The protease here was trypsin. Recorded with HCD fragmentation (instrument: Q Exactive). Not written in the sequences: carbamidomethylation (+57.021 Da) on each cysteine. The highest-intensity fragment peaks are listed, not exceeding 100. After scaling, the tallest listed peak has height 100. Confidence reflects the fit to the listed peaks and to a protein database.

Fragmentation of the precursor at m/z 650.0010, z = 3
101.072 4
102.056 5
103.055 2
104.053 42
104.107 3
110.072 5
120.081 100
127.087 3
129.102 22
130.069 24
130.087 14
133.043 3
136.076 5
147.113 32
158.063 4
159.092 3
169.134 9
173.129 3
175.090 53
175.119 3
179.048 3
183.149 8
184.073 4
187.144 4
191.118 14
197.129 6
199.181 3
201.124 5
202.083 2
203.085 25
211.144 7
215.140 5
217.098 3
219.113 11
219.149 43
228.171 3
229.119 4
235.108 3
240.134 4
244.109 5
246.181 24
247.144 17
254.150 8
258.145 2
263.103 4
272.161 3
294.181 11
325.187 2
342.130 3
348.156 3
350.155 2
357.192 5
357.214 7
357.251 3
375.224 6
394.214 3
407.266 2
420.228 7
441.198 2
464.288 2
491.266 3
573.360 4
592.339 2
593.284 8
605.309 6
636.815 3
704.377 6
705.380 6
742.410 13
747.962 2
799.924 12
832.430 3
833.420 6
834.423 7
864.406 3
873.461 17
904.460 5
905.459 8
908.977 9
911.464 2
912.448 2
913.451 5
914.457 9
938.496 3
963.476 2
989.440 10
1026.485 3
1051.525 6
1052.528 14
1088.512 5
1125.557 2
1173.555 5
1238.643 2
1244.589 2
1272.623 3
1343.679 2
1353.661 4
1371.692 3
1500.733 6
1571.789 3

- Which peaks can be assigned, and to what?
  147.113 y1 +K | 246.181 y2 +V | 375.224 y3 +E | 573.360 y5 +VV | 592.339 y10++ | 742.410 y13++ +SNV | 799.924 y14++ +D | 873.461 y15++ +F | 908.977 y16++ +A | 203.085 b2 +MA | 350.155 b3 +F | 129.102 y1-H2O | 130.087 y1-NH3 | 228.171 y2-H2O | 357.214 y3-H2O | 175.090 a2 | 184.073 SN-H2O internal | 191.118 AF-CO internal | 201.124 VE-CO internal | 202.083 SN internal | 219.113 AF internal | 229.119 VE internal | 235.108 FD-CO internal | 263.103 FD internal | 342.130 PED internal | 441.198 PEDV internal | 102.056 Imm-E | 104.053 Imm-M | 120.081 Imm-F

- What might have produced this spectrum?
    MAFDSNVLRPEDVVEVK: near certain

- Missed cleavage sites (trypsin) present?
  The peptide contains none.

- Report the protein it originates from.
  Adhesion protein 2 (A0A411ACY6), residues 1959 to 1975; it is shared, with other genes numbering 5.

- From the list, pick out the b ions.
  b2 and b3.

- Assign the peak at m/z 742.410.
  The m/z 742.410 peak is y13++, meaning the last 13 residues (SNVLRPEDVVEVK), charge 2+.